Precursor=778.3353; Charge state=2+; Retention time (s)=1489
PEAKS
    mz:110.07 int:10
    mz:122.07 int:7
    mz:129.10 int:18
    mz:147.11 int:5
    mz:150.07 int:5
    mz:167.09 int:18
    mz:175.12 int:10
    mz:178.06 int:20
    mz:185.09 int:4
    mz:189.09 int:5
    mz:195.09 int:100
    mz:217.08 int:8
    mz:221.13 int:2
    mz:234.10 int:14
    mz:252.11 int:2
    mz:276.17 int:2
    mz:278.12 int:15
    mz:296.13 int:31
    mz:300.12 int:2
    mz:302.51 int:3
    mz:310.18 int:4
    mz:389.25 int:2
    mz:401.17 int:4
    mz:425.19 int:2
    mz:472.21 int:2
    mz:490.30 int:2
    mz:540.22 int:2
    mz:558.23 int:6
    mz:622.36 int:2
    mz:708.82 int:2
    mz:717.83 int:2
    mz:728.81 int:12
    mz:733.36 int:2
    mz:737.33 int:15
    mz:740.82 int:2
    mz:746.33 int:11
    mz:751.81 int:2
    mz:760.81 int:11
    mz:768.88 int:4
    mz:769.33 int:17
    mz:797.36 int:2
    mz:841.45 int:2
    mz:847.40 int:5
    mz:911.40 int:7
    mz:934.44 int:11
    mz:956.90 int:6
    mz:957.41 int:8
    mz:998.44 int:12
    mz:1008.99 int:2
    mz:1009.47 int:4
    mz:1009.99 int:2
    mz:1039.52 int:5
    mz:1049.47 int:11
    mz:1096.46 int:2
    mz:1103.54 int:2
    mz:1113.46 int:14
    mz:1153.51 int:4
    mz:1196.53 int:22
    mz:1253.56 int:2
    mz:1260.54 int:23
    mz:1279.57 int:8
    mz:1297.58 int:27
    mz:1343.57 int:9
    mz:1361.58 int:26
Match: GHTFDSNC[Carbamidomethyl]M[Oxidation]TLTR - 99%
Monoisotopic mass: 1554.6555 Da | Error: +0.3 ppm | Explained intensity: 67% | Cleavages seen: 10 of 12 | Source protein: Fructose-1,6-bisphosphatase isozyme 2 (100114529, A0A7M7IPB6) | Residues: 5-17 | Protein's organism: Nasonia vitripennis
What each peak is: y1 (175.12) | y2 (276.17) | y3 (389.25) | y4 (490.30) | y6 (797.36) | y7 (911.40) | y8 (998.44) | y9 (1113.46) | y10 (1260.54) | y11 (1361.58) | b2 (195.09) | b3 (296.13) | b5 (558.23) | y6-CH4SO (733.36) | y7-CH4SO (847.40) | y8-CH4SO (934.44) | y9-CH4SO (1049.47) | y10-CH4SO (1196.53) | y11-CH4SO (1297.58) | y11-H2O (1343.57) | y12-H2O 2+ (740.82) | b3-H2O (278.12) | b4-H2O (425.19) | b5-H2O (540.22) | a2 (167.09) | precursor-CH4SO 2+ (746.33) | precursor-H2O 2+ (769.33) | imm. H (110.07)

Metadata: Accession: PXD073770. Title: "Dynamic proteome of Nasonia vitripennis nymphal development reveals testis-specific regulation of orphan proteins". The sample is from Nasonia vitripennis. The proteins had been digested by trypsin. The data come from Q Exactive HF.